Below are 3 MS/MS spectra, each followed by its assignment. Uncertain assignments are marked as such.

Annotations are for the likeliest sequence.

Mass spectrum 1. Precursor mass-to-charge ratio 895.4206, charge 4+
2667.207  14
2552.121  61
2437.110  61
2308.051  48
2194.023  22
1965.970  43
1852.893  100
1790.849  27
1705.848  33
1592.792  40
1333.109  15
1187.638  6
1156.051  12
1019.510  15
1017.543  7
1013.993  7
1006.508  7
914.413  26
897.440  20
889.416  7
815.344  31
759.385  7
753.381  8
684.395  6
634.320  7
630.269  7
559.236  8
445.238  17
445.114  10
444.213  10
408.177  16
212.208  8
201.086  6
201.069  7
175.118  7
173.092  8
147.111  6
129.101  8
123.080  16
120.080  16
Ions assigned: no assignments
Candidate sequences: no reliable match

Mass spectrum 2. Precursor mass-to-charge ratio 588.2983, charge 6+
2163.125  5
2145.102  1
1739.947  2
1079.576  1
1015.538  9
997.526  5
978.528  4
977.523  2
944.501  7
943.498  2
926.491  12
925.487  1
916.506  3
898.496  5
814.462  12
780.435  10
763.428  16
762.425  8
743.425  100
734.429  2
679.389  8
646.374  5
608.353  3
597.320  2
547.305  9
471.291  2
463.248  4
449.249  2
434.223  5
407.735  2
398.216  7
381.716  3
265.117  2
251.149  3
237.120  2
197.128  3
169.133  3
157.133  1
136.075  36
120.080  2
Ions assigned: no assignments
Candidate sequences: unassigned

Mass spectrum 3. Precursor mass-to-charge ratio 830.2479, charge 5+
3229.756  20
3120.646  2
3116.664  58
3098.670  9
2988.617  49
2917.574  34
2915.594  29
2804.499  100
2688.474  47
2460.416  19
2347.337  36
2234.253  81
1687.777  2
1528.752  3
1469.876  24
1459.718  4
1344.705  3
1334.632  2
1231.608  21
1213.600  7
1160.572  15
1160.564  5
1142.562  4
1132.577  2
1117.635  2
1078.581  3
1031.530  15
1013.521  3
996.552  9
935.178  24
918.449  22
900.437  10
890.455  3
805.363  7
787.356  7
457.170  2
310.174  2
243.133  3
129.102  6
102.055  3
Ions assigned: no assignments
Candidate sequences: unidentified

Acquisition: Species listed for the study: Homo sapiens and Mus musculus. The study asks how polyglutamine-expanded huntingtin disrupts translation, leading to ribosome pausing, collisions and eIF5A depletion in Huntington's disease models. Proteomics was done on isolated polysomes, including RNase-digested polysomes, and on detergent-resistant aggregate fractions from HD mouse brain and cultured cells. Digest: trypsin. The peak lists were processed by MaxQuant, which moves fragments of known charge to their 1+ m/z.